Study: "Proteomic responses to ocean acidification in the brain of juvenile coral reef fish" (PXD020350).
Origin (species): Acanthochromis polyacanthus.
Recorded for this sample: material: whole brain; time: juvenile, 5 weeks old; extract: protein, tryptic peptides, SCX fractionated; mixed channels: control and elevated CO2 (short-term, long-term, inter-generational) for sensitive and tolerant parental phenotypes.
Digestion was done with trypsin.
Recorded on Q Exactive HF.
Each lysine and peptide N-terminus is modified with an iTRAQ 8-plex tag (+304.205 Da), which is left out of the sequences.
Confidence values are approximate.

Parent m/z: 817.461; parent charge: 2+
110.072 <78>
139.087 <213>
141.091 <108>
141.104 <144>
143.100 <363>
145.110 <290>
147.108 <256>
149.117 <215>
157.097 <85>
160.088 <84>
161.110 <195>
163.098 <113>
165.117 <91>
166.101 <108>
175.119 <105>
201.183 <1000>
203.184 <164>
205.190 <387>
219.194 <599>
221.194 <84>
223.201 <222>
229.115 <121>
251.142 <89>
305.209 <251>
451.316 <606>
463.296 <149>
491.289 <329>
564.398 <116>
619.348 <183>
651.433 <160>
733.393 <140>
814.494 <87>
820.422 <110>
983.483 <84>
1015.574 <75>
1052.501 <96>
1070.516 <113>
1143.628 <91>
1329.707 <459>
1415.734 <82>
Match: WQNSYSIK
ID confidence: secure, 99%
Alternative assignments: n/a
Mods: only the fixed ones | Molecular formula: C61[13C]14H116N18[15N]2O20 | Calculated mass: 1632.9085 Da | Matched intensity: 31% | Backbone bonds with an ion: 7 of 7 | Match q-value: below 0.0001 | Protein match: Ubiquitin-conjugating enzyme E2 variant 2 (A0A3Q1FYY5) | Residues: 109-116 | Observed mass: 1632.907 Da | Residues the ladder does not order: none
Labelled peaks: intact tag 305.209 | y1 451.316 | a1 463.296 | b1 491.289 | y2 564.398 | b2 619.348 | y3 651.433 | b3 733.393 | y4 814.494 | b4 820.422 | b5 983.483 | y6 1015.574 | b6-H2O 1052.501 | b6 1070.516 | y7 1143.628